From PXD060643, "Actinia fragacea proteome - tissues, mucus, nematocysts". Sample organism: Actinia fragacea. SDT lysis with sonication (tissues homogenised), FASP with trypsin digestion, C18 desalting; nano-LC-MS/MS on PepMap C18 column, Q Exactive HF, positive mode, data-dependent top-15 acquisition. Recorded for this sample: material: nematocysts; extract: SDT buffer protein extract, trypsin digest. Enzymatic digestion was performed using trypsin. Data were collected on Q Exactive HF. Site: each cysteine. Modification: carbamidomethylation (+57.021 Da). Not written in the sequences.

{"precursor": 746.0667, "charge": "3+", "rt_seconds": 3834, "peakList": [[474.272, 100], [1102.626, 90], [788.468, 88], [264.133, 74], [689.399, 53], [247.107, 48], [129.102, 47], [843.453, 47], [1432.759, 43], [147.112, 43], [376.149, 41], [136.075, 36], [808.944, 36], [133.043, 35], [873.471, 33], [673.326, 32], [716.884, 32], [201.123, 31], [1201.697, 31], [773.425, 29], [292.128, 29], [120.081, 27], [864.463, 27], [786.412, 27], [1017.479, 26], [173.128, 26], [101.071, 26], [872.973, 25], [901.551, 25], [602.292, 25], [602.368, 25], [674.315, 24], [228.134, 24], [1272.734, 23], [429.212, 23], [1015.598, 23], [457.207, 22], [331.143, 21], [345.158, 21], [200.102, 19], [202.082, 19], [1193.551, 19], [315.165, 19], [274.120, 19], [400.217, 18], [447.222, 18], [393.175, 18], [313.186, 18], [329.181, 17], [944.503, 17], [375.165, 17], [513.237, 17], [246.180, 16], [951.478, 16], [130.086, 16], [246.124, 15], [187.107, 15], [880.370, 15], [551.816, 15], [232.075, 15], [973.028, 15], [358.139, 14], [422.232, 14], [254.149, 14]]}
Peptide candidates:
1) QYTVQAICAVSNIVSKPMVK - 99%
Modified residues: only the fixed ones
Theoretical neutral mass: 2235.1755 Da
Cleavages seen: 17 of 19
Protein: Aspartate--tRNA ligase, cytoplasmic (LOC116299569, A0A6P8IAA1)
Neutral mass: 2235.178 Da
Order not shown by the fragments: Q1-Y2, P17-M18
Peak labels: a1+ 101.071 | y1-H2O+ 129.102 | y1-NH3+ 130.086 | Imm-C(cam) 133.043 | Imm-Y 136.075 | y1+ 147.112 | int TV-CO 173.128 | int VS 187.107 | int QA 200.102 | int TV 201.123 | int SN 202.082 | int VQ 228.134 | int CA 232.075 | y2+ 246.180 | a2+ 264.133 | b2-H2O+ 274.120 | b2+ 292.128 | int QAI 313.186 | int SNI 315.165 | int TVQ 329.181 | int CAV 331.143 | int AIC 345.158 | b3-H2O+ 375.165 | b3-NH3+ 376.149 | b3+ 393.175 | int TVQA 400.217 | y4+ 474.272 | y10++ 551.816 | b5-H2O+ 602.292 | y5+ 602.368 | b6-H2O+ 673.326 | b6-NH3+ 674.315 | y6+ 689.399 | y13++ 716.884 | y14++ 773.425 | b7-H2O+ 786.412 | y7+ 788.468 | y15++ 808.944 | y16-NH3++ 864.463 | y16++ 872.973 | y16++ isotope 873.471 | y8+ 901.551 | y18++ 973.028 | y9+ 1015.598 | b9-H2O+ 1017.479 | y10+ 1102.626 | y11+ 1201.697 | y12+ 1272.734 | y13+ 1432.759